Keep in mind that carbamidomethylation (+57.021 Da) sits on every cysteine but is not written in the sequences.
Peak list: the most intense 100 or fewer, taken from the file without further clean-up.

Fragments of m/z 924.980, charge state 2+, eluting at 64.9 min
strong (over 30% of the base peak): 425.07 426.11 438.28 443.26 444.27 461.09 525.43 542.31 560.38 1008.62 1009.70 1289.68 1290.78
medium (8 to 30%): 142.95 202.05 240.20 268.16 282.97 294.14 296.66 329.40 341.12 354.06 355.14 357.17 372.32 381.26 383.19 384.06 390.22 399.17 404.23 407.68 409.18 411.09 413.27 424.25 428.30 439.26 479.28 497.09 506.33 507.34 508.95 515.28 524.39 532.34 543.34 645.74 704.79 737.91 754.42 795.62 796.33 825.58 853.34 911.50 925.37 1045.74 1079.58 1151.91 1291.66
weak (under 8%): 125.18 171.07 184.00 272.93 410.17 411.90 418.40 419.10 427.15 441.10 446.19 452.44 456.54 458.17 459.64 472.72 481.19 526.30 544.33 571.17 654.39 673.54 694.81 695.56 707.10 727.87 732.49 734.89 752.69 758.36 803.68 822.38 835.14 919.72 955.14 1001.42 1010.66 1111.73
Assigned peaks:
  341.12 y3 +PPK
  438.28 y4 +P
  911.50 y8
  1008.62 y9 +P
  1079.58 y10 +A
  1289.68 y12 +PL
  694.81 y13++ +V
  202.05 b2 +NS
  390.22 b4 +TS
  461.09 b5 +A
  560.38 b6 +V
  184.00 b2-H2O
  372.32 b4-H2O
  443.26 b5-H2O
  542.31 b6-H2O
  532.34 a6
Top candidate: NSTSAVPLAPWGTEPPPK
P(correct): 99%
Explained intensity: 26%; Observed mass: 1847.945 Da; Order not fixed by the main ion series: N1-S2, T3-S4, P7-L8, W11-E14, P16-K18

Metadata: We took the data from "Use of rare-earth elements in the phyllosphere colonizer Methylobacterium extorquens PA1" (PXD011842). Source species: Methylorubrum extorquens PA1. Recorded for this sample: strain: PA1; material: bacterial cells; setting: in planta (Arabidopsis thaliana phyllosphere). Digestion enzyme: trypsin. Peptides were fragmented with HCD and the spectra were recorded on Orbitrap Fusion. Fragment m/z values are accurate only to about 0.5.